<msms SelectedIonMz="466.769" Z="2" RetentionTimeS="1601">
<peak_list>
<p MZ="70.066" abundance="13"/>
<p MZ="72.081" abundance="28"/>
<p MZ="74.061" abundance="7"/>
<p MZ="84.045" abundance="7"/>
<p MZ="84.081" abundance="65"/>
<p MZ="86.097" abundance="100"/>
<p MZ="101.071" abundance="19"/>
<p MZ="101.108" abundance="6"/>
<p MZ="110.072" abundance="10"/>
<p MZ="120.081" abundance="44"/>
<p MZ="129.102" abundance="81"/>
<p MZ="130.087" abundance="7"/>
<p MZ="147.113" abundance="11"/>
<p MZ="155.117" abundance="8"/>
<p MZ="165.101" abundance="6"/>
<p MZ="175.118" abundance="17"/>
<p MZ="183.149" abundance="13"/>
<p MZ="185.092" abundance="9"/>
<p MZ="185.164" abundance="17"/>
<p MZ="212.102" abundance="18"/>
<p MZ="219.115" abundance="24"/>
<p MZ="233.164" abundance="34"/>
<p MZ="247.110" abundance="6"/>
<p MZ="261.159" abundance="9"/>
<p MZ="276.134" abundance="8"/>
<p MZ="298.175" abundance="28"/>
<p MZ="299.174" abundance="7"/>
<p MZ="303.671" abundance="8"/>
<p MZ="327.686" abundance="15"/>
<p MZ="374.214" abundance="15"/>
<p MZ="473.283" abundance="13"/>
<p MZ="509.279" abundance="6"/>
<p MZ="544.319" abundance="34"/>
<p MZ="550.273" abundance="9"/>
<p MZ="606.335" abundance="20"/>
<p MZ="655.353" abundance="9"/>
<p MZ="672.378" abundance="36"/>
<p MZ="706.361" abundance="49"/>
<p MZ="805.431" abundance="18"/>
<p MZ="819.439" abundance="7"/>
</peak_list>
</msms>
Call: IFQAVAQR
Est. probability: 99%
PTMs: none | Molecular formula: C42H69N13O11 | Theoretical neutral mass: 931.5240 Da | Intensity explained: 45% | Bonds covered: 6 of 7 | Protein match: Long-chain fatty acid transport protein 1 (Slc27a1, P97849) | Protein positions: 81-88 | Taxon: Rattus norvegicus | Neutral mass: 931.523 Da
Explained peaks:
  175.12 y1
  374.21 y3
  473.28 y4
  544.32 y5
  672.38 y6
  819.44 y7
  261.16 b2
  655.35 y6-17
  233.16 a2
  276.13 internal-FQ
  72.08 immonium V
  84.05 immonium Q-17
  86.10 immonium L/I
  101.07 immonium Q
  120.08 immonium F

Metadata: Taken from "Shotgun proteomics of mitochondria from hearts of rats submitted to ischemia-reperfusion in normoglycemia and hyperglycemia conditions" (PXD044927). The sample under study is from Rattus norvegicus. Sample details: material: cardiac mitochondria; treatment: ex vivo ischemia-reperfusion; medium: hyperglycemic Krebs-Henseleit buffer. The protein sample was treated with trypsin for digestion. The mass spectrometer was Q Exactive HF.